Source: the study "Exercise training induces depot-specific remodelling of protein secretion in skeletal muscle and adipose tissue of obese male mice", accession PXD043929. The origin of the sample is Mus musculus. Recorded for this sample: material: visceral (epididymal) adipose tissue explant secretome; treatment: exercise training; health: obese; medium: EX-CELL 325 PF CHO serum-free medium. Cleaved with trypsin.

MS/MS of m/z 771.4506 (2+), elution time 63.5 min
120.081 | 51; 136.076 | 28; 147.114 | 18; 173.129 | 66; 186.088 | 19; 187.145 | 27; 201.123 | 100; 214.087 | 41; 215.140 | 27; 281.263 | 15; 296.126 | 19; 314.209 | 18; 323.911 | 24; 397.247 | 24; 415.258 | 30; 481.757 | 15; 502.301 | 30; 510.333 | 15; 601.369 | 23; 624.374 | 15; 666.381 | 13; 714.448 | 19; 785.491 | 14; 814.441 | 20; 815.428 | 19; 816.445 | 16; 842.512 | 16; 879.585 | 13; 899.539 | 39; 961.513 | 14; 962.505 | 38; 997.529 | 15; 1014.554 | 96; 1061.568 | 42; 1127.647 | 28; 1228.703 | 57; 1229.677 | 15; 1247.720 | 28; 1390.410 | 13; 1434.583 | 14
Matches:
- SIITLDGGALVQVQK: 0.99
Chemical formula: C68H120N18O22
Error: +2.7 ppm
Explained intensity: 60%
Bonds covered: 11 of 14
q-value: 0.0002
From protein: Fatty acid-binding protein, adipocyte (Fabp4, P04117)
Residues: 83-97
Taxon: Mus musculus
Observed mass: 1540.887 Da
Order not shown by the fragments: S1-I2, Q12-Q14
Interpreted peaks:
y1 +K 147.114
y4 +QVQ 502.301
y5 +V 601.369
y6 +L 714.448
y7 +A 785.491
y8 +G 842.512
y9 +G 899.539
y10 +D 1014.554
y11 +L 1127.647
y12 +T 1228.703
b2 +SI 201.123
b3 +I 314.209
b4 +T 415.258
y10-NH3 997.529
b4-H2O 397.247
b5-H2O 510.333
a2 173.129
int(GGA) 186.088
int(IT-CO) 187.145
int(IT) 215.140